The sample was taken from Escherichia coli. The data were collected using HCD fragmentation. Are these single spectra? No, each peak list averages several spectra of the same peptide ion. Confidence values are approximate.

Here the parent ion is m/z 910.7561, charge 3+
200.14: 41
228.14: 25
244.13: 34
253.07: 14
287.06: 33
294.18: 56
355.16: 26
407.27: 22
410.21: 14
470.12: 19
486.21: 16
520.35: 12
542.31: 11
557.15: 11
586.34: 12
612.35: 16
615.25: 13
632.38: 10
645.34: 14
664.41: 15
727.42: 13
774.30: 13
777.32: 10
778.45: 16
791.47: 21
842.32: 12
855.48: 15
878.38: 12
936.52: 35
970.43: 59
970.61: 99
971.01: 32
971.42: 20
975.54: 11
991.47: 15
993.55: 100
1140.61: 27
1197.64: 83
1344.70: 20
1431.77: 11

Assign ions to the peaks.
294.18 = y2+ +FK, 407.27 = y3+ +I, 520.35 = y4+ +L, 664.41 = y6+ +GS, 778.45 = y7+ +N, 936.52 = y9+ +GT, 993.55 = y10+ +G, 1140.61 = y11+ +F, 1197.64 = y12+ +G, 1344.70 = y13+ +F, 228.14 = b2+ +QV, 975.54 = y10-H2O+, 355.16 = b4-NH3+, 200.14 = a2+, 244.13 = int VSG

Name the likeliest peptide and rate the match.
QVSGM[Oxidation]EYTLC[Carbamidomethyl]NSFGFGGTNGSLIFK
Assignment confidence: 99%
Other candidates: -

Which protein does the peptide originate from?
3-oxoacyl-[acyl-carrier-protein] synthase 2 (fabF, P0AAI5), residues 387 to 411.

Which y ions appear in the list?
y2, y3, y4, y6, y7, y9, y10, y11, y12 and y13.

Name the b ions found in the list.
b2.